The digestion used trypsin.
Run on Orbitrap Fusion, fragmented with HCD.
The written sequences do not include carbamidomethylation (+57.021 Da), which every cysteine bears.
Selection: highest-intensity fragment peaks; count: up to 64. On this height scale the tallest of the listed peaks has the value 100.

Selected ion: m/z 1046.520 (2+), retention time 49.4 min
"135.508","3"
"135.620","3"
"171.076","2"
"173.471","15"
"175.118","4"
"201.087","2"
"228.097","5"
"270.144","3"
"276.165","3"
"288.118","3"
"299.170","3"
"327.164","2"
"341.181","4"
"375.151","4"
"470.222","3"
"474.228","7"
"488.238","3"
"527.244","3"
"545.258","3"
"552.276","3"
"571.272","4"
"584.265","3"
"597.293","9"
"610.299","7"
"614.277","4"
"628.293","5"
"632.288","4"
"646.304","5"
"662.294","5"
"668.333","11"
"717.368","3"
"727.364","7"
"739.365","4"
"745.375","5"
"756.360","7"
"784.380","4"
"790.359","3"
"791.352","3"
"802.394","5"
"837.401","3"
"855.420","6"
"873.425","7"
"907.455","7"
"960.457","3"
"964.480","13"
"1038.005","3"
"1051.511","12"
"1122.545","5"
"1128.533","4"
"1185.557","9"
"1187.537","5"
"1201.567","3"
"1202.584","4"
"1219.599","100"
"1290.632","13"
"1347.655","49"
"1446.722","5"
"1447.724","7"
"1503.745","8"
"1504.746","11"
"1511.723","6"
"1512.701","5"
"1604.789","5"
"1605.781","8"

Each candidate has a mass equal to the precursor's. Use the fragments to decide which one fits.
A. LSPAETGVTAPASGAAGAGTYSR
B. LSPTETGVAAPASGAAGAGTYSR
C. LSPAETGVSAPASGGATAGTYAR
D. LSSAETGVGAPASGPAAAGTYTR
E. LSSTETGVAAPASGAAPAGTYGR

Select D (LSSAETGVGAPASGPAAAGTYTR). A count of matched b and y ions gives 1 for A, 1 for B, 2 for C, 23 for D and 1 for E.

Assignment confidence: secure
Interpreted peaks: 175.12 = y1+; 201.09 = int(AE); 270.14 = b3-H2O+; 276.17 = y2+; 288.12 = int(SAE); 327.16 = int(APAS); 341.18 = b4-H2O+; 375.15 = int(SSAE); 470.22 = b5-H2O+; 488.24 = b5+; 571.27 = b6-H2O+; 597.29 = y5+; 610.30 = y13++; 628.29 = b7-H2O+; 646.30 = b7+; 668.33 = y6+; 717.37 = a8+; 727.36 = b8-H2O+; 739.37 = y7+; 745.38 = b8+; 784.38 = b9-H2O+; 802.39 = b9+; 855.42 = b10-H2O+; 873.43 = b10+; 907.46 = y9+; 964.48 = y10+; 1038.01 = prec-NH3++; 1051.51 = y11+; 1122.55 = y12+; 1128.53 = b13+; 1185.56 = b14+; 1202.58 = y13-NH3+; 1219.60 = y13+; 1290.63 = y14+; 1347.66 = y15+; 1446.72 = y16+; 1447.72 = y16+ isotope; 1503.75 = y17+; 1504.75 = y17+ isotope; 1604.79 = y18+; 1605.78 = y18+ isotope